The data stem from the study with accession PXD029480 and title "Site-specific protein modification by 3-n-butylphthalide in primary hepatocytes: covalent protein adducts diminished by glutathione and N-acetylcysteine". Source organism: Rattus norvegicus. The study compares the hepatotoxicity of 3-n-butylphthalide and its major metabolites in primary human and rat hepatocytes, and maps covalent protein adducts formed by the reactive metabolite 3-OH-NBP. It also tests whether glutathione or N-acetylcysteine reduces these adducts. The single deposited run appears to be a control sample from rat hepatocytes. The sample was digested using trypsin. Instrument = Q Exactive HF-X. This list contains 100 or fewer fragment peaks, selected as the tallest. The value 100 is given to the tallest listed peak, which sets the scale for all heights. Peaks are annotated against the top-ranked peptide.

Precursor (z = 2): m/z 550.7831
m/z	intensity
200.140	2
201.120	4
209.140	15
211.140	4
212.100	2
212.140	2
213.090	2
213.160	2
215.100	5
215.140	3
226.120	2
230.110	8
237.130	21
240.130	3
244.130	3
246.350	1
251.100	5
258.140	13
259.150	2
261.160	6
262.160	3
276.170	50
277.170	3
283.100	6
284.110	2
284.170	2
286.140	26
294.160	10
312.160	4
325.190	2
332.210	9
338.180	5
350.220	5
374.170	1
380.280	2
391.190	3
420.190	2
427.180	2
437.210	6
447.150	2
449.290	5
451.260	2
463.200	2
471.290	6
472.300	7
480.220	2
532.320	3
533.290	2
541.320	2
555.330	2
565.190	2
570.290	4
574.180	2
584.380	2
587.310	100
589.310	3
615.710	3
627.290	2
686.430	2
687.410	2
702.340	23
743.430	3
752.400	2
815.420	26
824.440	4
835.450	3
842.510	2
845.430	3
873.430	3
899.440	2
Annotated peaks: 215.10 internal VD, 258.14 a3, 276.17 y2, 286.14 b3, 294.16 y5^2, 374.17 y3-NH3, 391.19 y3, 427.18 internal DPVD, 570.29 y5-NH3, 587.31 y5, 702.34 y6, 815.42 y7
Matches: {"DGIIDPVDTR": "98%"}
Chemical formula: C46H77N13O18
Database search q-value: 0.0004
Stretches of unproven order: D1-I3, P6-V7, T9-R10